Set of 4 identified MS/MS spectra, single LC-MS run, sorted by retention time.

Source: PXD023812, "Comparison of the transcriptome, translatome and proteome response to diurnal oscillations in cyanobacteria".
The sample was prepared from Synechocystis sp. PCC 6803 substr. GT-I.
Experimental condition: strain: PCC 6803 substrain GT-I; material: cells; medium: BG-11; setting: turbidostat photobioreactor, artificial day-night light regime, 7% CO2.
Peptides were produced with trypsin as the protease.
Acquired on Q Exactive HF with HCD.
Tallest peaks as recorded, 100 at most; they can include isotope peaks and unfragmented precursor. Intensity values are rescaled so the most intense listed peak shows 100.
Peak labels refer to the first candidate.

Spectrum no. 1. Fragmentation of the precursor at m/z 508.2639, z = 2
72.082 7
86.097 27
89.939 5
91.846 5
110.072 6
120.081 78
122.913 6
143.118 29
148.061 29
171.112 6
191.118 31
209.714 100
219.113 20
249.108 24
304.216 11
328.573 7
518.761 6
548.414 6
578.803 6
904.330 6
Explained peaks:
- imm. F, 120.08
- a(2), 191.12
- GL-CO internal, 143.12
- y(1), 148.06
- imm. L/I, 86.10
- y(2), 249.11
- b(2), 219.11
- GL internal, 171.11
- imm. H, 110.07
Rank 1: FALQHGLTE
Conf.: 90%
Runners-up: none in contention

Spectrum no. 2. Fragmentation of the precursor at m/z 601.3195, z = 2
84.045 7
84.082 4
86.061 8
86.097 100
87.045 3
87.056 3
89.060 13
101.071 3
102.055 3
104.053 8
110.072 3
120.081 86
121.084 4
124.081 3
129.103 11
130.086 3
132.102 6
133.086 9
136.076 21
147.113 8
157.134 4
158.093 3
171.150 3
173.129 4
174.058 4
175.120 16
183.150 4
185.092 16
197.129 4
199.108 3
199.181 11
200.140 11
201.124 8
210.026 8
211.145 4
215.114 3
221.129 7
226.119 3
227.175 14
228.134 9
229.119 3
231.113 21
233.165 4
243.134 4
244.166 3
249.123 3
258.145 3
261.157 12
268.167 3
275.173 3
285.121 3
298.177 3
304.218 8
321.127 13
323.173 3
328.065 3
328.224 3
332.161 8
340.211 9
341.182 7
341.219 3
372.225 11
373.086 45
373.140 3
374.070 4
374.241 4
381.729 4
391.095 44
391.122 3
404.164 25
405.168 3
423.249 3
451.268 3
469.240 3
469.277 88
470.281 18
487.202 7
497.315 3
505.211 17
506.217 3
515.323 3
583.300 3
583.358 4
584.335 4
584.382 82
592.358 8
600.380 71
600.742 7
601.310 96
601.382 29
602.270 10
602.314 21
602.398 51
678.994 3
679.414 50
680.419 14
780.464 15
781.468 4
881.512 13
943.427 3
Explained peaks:
- imm. L/I, 86.10
- y(4), 469.28
- imm. F, 120.08
- y(6), 679.41
- b(3)-H2O, 404.16
- FT-H2O internal, 231.11
- y(4)+i, 470.28
- b(4)-H2O, 505.21
- y(7), 780.46
- y(6)+i, 680.42
- b(2), 321.13
- y(8), 881.51
- y(1)-H2O, 129.10
- y(3), 372.23
- y(6)²⁺, 340.21
- imm. M, 104.05
- y(1), 147.11
- FT-CO internal, 221.13
- imm. Q-NH3, 84.05
- PL-CO internal, 183.15
- PL internal, 211.15
- y(7)-H2O²⁺, 381.73
- y(7)+i, 781.47
- imm. K-NH3, 84.08
- b(1), 174.06
- imm. F+i, 121.08
- imm. Q, 101.07
- PQ internal, 226.12
- b(3)-H2O+i, 405.17
- b(4)-H2O+i, 506.22
- y(1)-NH3, 130.09
- y(4)-H2O, 451.27
- y(2)-NH3, 258.15
- PPQ internal, 323.17
- y(2), 275.17
- FT internal, 249.12
- TP internal, 199.11
Rank 1: [Acetyl]-MFTTPLPPQK
Conf.: 99%
Runners-up: none in contention

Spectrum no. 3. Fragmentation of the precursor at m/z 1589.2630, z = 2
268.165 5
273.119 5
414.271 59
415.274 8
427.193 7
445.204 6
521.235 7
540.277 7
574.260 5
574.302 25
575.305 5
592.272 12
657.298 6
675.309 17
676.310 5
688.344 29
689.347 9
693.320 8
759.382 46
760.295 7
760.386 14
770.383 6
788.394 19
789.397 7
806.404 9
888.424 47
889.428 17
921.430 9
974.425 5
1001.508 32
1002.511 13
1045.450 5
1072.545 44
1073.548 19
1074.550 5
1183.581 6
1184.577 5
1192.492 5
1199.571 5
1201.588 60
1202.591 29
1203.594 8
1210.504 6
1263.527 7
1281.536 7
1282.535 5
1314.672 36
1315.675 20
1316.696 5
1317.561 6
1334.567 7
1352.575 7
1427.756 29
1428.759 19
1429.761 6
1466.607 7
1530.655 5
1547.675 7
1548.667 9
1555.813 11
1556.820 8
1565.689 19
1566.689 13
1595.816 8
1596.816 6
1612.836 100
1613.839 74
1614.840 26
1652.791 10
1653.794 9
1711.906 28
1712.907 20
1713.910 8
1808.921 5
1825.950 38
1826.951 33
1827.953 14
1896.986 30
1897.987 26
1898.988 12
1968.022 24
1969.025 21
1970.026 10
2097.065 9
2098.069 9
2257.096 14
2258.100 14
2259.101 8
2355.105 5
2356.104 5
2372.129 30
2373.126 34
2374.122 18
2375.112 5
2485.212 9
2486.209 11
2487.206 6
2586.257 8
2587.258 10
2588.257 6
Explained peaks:
- y(15), 1612.84
- y(15)+i, 1613.84
- y(11), 1201.59
- y(4), 414.27
- y(8), 888.42
- y(7), 759.38
- y(10), 1072.55
- y(17), 1825.95
- y(12), 1314.67
- y(22)+i, 2373.13
- y(17)+i, 1826.95
- y(9), 1001.51
- y(22), 2372.13
- y(18), 1896.99
- y(13), 1427.76
- y(11)+i, 1202.59
- y(6), 688.34
- y(16), 1711.91
- y(18)+i, 1897.99
- y(15)+2i, 1614.84
- y(5), 574.30
- y(19), 1968.02
- y(19)+i, 1969.03
- y(16)+i, 1712.91
- y(12)+i, 1315.68
- y(13)+i, 1428.76
- b(15), 1565.69
- y(10)+i, 1073.55
- b(8)-H2O, 788.39
- y(22)+2i, 2374.12
- y(8)+i, 889.43
- b(7)-H2O, 675.31
- y(7)+i, 760.39
- y(21), 2257.10
- y(21)+i, 2258.10
- y(17)+2i, 1827.95
- y(9)+i, 1002.51
- b(15)+i, 1566.69
- y(18)+2i, 1898.99
- b(6), 592.27
- y(14), 1555.81
- y(23)+i, 2486.21
- y(19)+2i, 1970.03
- y(24)+i, 2587.26
- b(8), 806.40
- b(9), 921.43
- b(15)-NH3, 1548.67
- y(20), 2097.07
- y(20)+i, 2098.07
- y(23), 2485.21
- y(6)+i, 689.35
- y(11)+2i, 1203.59
- b(7), 693.32
- y(16)+2i, 1713.91
- y(4)+i, 415.27
- y(15)-NH3, 1595.82
- y(24), 2586.26
- y(21)+2i, 2259.10
- y(14)+i, 1556.82
- b(12), 1281.54
- b(13), 1352.58
- b(8)-H2O+i, 789.40
- b(5), 521.24
- b(15)-H2O, 1547.68
- b(13)-H2O, 1334.57
- b(12)-H2O, 1263.53
- y(23)+2i, 2487.21
- y(11)-H2O, 1183.58
- y(24)+2i, 2588.26
- y(13)+2i, 1429.76
- y(15)-NH3+i, 1596.82
- b(11), 1210.50
- y(10)+2i, 1074.55
- y(22)-NH3+i, 2356.10
- y(17)-NH3, 1808.92
- SGQ internal, 273.12
- b(6)-H2O, 574.26
- b(11)-H2O, 1192.49
- y(22)-NH3, 2355.11
- PGI internal, 268.17
- y(11)-H2O+i, 1184.58
- b(12)+i, 1282.54
- y(5)+i, 575.31
- b(7)-H2O+i, 676.31
- y(22)+3i, 2375.11
Rank 1: FTSGQATIDC[Carbamidomethyl]EAANVGQLIEALEANC[Carbamidomethyl]PGIK
Conf.: 99%
Runners-up: none in contention

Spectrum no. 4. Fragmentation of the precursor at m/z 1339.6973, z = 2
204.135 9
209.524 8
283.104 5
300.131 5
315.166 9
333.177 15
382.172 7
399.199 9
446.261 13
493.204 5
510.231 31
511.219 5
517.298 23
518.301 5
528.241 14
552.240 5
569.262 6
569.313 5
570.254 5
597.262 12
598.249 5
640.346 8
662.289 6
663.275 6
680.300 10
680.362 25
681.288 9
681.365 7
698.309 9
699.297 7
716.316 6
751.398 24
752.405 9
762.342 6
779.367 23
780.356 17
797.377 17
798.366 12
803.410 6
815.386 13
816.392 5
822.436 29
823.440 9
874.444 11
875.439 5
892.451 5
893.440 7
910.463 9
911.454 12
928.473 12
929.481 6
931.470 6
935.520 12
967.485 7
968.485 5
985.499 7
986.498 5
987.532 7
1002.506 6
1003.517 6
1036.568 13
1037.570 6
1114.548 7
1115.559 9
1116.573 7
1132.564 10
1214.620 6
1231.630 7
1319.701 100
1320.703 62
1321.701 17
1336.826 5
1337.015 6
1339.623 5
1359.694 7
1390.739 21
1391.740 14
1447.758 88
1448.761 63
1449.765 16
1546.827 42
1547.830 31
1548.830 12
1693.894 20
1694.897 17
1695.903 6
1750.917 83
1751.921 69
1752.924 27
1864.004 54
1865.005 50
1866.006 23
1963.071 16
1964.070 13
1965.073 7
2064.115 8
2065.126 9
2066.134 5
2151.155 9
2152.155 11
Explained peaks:
- y(12), 1319.70
- y(14), 1447.76
- y(17), 1750.92
- y(17)+i, 1751.92
- y(14)+i, 1448.76
- y(12)+i, 1320.70
- y(18), 1864.00
- y(18)+i, 1865.01
- y(15), 1546.83
- y(15)+i, 1547.83
- b(5)-H2O, 510.23
- y(8), 822.44
- y(17)+2i, 1752.92
- y(6), 680.36
- y(7), 751.40
- y(5), 517.30
- y(18)+2i, 1866.01
- y(13), 1390.74
- y(16), 1693.89
- y(12)+2i, 1321.70
- y(16)+i, 1694.90
- b(8)-H2O, 797.38
- y(19), 1963.07
- y(14)+2i, 1449.77
- y(3), 333.18
- y(13)+i, 1391.74
- b(5), 528.24
- y(19)+i, 1964.07
- y(10), 1036.57
- y(4), 446.26
- b(8), 815.39
- b(9), 928.47
- b(8)-NH3, 798.37
- b(6)-H2O, 597.26
- b(9)-NH3, 911.45
- y(9), 935.52
- y(15)+2i, 1548.83
- y(21)+i, 2152.16
- b(11), 1132.56
- y(21), 2151.16
- y(20)+i, 2065.13
- b(11)-H2O+i, 1115.56
- y(3)-H2O, 315.17
- y(8)+i, 823.44
- b(7)-H2O, 698.31
- b(9)-H2O, 910.46
- y(7)+i, 752.41
- VGNQ internal, 399.20
- y(2), 204.14
- PWTLAA internal, 640.35
- y(20), 2064.12
- b(10), 985.50
- b(7)-NH3, 699.30
- b(14), 1359.69
- y(19)+2i, 1965.07
- b(11)-H2O, 1114.55
- b(4)-H2O, 382.17
- y(6)+i, 681.37
- b(12), 1231.63
- b(10)-H2O, 967.49
- b(7), 716.32
- b(9)+i, 929.48
- y(10)+i, 1037.57
- y(16)+2i, 1695.90
- b(6)-NH3, 598.25
- b(5)-NH3, 511.22
- GNQ internal, 300.13
- y(5)+i, 518.30
- b(10)-H2O+i, 968.49
- y(20)+2i, 2066.13
- b(10)+i, 986.50
- b(8)+i, 816.39
Rank 1: EVGNQSTVLGFVGAPWTLAAYAIEGK
Conf.: 99%
Runners-up: none in contention